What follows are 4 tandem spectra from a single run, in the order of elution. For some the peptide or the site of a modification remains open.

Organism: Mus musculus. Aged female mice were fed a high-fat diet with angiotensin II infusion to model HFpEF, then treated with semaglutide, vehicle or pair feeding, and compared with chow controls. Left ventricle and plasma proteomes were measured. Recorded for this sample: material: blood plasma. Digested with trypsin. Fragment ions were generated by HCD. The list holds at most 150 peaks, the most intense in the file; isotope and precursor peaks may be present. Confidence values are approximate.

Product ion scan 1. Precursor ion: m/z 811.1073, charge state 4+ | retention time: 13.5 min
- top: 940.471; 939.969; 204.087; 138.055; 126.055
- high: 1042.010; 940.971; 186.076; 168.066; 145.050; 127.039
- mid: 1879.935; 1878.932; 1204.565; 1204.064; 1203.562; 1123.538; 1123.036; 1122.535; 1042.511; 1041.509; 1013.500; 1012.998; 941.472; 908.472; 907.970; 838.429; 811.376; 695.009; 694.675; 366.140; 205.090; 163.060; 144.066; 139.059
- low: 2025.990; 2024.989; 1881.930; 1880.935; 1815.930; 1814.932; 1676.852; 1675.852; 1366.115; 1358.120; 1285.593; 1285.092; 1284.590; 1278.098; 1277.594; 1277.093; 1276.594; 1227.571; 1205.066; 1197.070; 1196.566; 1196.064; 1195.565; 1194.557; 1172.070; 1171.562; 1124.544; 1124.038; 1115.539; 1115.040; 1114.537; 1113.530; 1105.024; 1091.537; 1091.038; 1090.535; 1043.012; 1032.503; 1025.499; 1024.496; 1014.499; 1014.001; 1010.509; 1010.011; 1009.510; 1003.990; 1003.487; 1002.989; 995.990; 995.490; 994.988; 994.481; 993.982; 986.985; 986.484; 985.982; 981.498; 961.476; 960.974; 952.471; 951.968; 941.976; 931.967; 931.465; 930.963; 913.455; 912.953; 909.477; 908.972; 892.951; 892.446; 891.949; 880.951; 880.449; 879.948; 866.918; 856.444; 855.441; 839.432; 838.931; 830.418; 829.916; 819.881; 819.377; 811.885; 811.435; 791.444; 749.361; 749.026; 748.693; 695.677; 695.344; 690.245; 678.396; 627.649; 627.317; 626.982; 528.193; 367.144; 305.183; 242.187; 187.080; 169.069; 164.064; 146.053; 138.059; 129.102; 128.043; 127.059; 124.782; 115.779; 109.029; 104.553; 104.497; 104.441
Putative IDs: {"IKIM[Oxidation]ESHPN[Glycan:HexNAc3Hex5Fuc1]GTFSAK": "probable"}
Modified residues: oxidation on M4 and an N-glycan of composition HexNAc3Hex5Fuc1 on N9
Fragment matches: y3 = 305.183, b2 = 242.187, b7 = 855.441, y1-H2O = 129.102, b7-CH4SO = 791.444, b7-NH3 = 838.429, ox HexNAc fragment = 138.055, ox HexNAc fragment = 144.066, ox HexNAc-2H2O = 168.066, ox HexNAc-H2O = 186.076, ox HexNAc = 204.087, ox HexHexNAc = 366.140, ox Hex2HexNAc = 528.193, Y1+++ = 626.982, Y2+++ = 694.675, Y3+++ = 748.693, Y1++ = 939.969, Y1+Fuc++ = 1012.998, Y2++ = 1041.509, Y2+Fuc++ = 1114.537, Y3++ = 1122.535, Y4++ = 1203.562, Y5++ = 1284.590, Y0 = 1675.852, Y1 = 1878.932, Y1+Fuc = 2024.989, ox HexNAc fragment isotope = 139.059, ox HexNAc-2H2O isotope = 169.069, ox HexNAc-H2O isotope = 187.080, ox HexNAc isotope = 205.090, ox HexHexNAc isotope = 367.144, Y1+++ isotope = 627.317, Y1+++ 2nd isotope = 627.649, Y2+++ isotope = 695.009, Y2+++ 2nd isotope = 695.344, Y2+++ 3rd isotope = 695.677, Y3+++ isotope = 749.026, Y3+++ 2nd isotope = 749.361, b7-NH3 isotope = 839.432, b7 isotope = 856.444, Y1++ isotope = 940.471, Y1++ 2nd isotope = 940.971, Y1++ 3rd isotope = 941.472, Y1+Fuc++ isotope = 1013.500, Y1+Fuc++ 2nd isotope = 1014.001, Y1+Fuc++ 3rd isotope = 1014.499, Y2++ isotope = 1042.010, Y2++ 2nd isotope = 1042.511, Y2++ 3rd isotope = 1043.012, Y2+Fuc++ isotope = 1115.040, Y2+Fuc++ 2nd isotope = 1115.539, Y3++ isotope = 1123.036, Y3++ 2nd isotope = 1123.538, Y3++ 3rd isotope = 1124.038, Y4++ isotope = 1204.064, Y4++ 2nd isotope = 1204.565, Y4++ 3rd isotope = 1205.066, Y5++ isotope = 1285.092, Y5++ 2nd isotope = 1285.593, Y0 isotope = 1676.852, Y1 isotope = 1879.935, Y1 2nd isotope = 1880.935, Y1 3rd isotope = 1881.930, Y1+Fuc isotope = 2025.990

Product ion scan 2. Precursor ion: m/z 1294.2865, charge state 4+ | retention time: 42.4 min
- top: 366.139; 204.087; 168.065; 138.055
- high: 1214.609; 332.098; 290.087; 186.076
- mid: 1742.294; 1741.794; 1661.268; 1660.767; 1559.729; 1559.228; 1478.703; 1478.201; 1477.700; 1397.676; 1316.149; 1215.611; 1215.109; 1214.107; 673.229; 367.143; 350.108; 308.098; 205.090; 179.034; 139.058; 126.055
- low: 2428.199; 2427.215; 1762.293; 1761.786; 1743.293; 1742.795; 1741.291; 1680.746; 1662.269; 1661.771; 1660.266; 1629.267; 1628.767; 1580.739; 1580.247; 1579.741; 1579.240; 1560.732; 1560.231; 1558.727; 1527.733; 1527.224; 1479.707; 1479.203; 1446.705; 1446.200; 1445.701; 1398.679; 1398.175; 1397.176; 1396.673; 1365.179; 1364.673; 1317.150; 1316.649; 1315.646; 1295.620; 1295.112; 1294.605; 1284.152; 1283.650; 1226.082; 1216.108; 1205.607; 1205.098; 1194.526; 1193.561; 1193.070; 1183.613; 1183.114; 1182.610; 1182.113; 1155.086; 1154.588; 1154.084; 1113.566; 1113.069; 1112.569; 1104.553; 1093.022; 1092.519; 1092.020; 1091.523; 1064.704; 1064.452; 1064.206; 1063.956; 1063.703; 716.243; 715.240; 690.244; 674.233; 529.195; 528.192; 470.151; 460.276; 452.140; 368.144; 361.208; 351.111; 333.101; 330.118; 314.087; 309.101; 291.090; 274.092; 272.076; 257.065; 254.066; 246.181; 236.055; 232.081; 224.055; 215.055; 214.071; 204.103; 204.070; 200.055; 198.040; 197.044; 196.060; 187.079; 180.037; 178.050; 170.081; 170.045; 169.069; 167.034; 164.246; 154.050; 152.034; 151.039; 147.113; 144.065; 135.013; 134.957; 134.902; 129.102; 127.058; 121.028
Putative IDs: unassigned

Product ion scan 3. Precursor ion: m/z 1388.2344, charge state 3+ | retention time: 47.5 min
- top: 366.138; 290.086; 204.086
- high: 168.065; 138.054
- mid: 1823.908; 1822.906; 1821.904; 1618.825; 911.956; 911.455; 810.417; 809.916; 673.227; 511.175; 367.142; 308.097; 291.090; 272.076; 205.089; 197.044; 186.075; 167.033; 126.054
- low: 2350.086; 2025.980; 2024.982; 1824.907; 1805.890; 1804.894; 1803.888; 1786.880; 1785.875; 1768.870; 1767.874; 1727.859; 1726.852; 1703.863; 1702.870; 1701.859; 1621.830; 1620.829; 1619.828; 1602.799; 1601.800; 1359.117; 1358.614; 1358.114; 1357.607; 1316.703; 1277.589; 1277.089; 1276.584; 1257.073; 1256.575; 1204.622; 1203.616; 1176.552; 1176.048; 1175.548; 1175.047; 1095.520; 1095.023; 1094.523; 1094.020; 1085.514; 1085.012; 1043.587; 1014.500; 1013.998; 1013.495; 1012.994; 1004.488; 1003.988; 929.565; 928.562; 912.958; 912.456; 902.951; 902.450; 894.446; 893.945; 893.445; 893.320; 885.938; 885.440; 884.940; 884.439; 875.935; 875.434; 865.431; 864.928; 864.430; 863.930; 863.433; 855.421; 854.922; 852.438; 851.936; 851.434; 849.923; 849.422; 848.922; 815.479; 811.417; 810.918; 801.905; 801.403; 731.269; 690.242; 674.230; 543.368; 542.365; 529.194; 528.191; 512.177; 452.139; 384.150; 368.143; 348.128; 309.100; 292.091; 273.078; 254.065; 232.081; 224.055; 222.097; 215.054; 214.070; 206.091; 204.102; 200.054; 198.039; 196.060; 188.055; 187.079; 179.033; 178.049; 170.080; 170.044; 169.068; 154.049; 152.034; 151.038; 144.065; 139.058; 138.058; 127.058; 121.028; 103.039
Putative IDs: no confident match

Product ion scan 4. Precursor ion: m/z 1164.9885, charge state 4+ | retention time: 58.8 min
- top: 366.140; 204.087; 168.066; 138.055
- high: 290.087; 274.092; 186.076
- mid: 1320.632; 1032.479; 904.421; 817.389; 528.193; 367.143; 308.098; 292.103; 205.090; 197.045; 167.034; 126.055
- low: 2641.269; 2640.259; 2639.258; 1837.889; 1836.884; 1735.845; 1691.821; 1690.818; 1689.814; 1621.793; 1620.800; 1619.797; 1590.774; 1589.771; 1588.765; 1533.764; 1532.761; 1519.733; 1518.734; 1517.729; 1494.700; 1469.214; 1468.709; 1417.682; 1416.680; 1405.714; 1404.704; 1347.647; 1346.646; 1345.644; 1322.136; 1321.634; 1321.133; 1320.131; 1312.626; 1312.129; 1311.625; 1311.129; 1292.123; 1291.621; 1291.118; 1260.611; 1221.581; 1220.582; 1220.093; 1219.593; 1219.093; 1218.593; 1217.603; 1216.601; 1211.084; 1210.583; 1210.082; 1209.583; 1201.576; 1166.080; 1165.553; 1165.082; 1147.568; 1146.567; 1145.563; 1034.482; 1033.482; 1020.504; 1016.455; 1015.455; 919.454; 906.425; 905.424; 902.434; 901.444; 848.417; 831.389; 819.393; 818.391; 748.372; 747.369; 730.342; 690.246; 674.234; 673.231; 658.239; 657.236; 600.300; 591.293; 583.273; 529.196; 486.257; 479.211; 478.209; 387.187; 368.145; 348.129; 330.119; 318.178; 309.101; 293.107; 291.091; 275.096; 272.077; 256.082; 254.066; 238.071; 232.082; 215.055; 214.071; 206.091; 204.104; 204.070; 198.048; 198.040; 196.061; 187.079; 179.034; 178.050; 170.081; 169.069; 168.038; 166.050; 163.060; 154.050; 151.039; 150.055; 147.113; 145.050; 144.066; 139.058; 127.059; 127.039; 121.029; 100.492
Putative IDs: {"SLGEVN[Glycan:HexNAc4Hex5NeuAc1NeuGc1]FTATAEALQSPELC[Carbamidomethyl]GNK": "probable"}
Modified residues: an N-glycan of composition HexNAc4Hex5NeuAc1NeuGc1 on N6 and carbamidomethylation on C20
Fragment matches: y3 = 318.178, y4 = 478.209, y5 = 591.293, y7 = 817.389, y8 = 904.421, y9 = 1032.479, y10 = 1145.563, y11 = 1216.601, y12 = 1345.644, y13 = 1416.680, y14 = 1517.729, y15 = 1588.765, y16 = 1689.814, b7 = 747.369, b9 = 919.454, b13 = 1291.621, y9-NH3 = 1015.455, b7-NH3 = 730.342, ox HexNAc fragment = 138.055, ox HexNAc fragment = 144.066, ox HexNAc-2H2O = 168.066, ox HexNAc-H2O = 186.076, ox HexNAc = 204.087, ox NeuAc-H2O = 274.092, ox NeuGc-H2O = 290.087, ox NeuAc = 292.103, ox NeuGc = 308.098, ox HexHexNAc = 366.140, ox Hex2HexNAc = 528.193, ox HexHexNAcNeuAc = 657.236, Y0++ = 1218.593, Y1++ = 1320.131, ox HexNAc fragment isotope = 139.058, ox HexNAc-2H2O isotope = 169.069, ox HexNAc-H2O isotope = 187.079, ox HexNAc isotope = 205.090, ox HexNAc 2nd isotope = 206.091, ox NeuAc-H2O isotope = 275.096, ox NeuGc-H2O isotope = 291.091, ox NeuAc isotope = 293.107, ox NeuGc isotope = 309.101, ox HexHexNAc isotope = 367.143, ox HexHexNAc 2nd isotope = 368.145, y4 isotope = 479.211, ox Hex2HexNAc isotope = 529.196, ox HexHexNAcNeuAc isotope = 658.239, b7 isotope = 748.372, y7 isotope = 818.391, y7 2nd isotope = 819.393, y8 isotope = 905.424, y8 2nd isotope = 906.425, y9-NH3 isotope = 1016.455, y9 isotope = 1033.482, y9 2nd isotope = 1034.482, y10 isotope = 1146.567, y10 2nd isotope = 1147.568, y11 isotope = 1217.603, Y0++ isotope = 1219.093, Y0++ 2nd isotope = 1219.593, Y0++ 3rd isotope = 1220.093, Y1++ isotope = 1320.632, Y1++ 2nd isotope = 1321.133, Y1++ 3rd isotope = 1321.634, y12 isotope = 1346.646, y12 2nd isotope = 1347.647, y13 isotope = 1417.682, y14 isotope = 1518.734, y14 2nd isotope = 1519.733, y15 isotope = 1589.771, y15 2nd isotope = 1590.774, y16 isotope = 1690.818, y16 2nd isotope = 1691.821